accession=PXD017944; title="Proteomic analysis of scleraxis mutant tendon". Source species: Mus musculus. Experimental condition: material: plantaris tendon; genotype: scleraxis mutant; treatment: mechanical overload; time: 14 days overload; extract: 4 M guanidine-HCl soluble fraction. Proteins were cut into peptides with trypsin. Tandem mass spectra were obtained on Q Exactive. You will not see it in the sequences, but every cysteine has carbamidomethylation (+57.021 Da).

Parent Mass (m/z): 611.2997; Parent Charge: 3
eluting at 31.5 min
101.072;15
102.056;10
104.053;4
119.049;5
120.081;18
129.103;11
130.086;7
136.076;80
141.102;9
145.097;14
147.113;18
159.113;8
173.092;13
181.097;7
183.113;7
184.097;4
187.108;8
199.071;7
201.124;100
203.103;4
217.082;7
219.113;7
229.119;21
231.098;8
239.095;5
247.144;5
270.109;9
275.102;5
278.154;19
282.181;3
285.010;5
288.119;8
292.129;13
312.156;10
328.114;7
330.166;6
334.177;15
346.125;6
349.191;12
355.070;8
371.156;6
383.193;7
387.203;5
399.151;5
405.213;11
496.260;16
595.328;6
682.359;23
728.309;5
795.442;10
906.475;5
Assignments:
- 147.11: y(1)
- 278.15: y(2)
- 349.19: y(3)
- 496.26: y(4)
- 595.33: y(5)
- 682.36: y(6)
- 795.44: y(7)
- 229.12: b(2)
- 330.17: b(3)
- 129.10: y(1)-H2O
- 130.09: y(1)-NH3
- 906.48: y(8)-NH3
- 312.16: b(3)-H2O
- 383.19: b(4)-H2O
- 728.31: b(7)-H2O
- 201.12: a(2)
- 145.10: TA-CO internal
- 159.11: SV-CO internal
- 173.09: TA internal
- 187.11: SV internal
- 199.07: DT-H2O internal
- 203.10: TE-CO internal
- 217.08: DT internal
- 219.11: FA internal
- 231.10: TE internal
- 247.14: VF internal
- 270.11: TAD-H2O internal
- 288.12: TAD internal
- 292.13: YQ internal
- 328.11: DTE-H2O internal
- 334.18: SVF internal
- 346.13: DTE internal
- 405.21: YQI internal
- 101.07: Q immonium
- 102.06: E immonium
- 104.05: M immonium
- 120.08: F immonium
- 136.08: Y immonium
Candidates:
  DLTADTEYQISVFAMK	99%
Modified residues: none
Molecular formula: C81H126N18O28S
Calculated mass: 1830.8710 Da
Share of listed intensity explained: 88%
Bonds covered: 9 of 15
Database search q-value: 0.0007
From protein: Collagen alpha-1(XII) chain (Col12a1, Q60847)
Protein positions: 393-408
Precursor neutral mass: 1830.877 Da
Residues whose order the peaks leave open: D1-L2, A4-Q9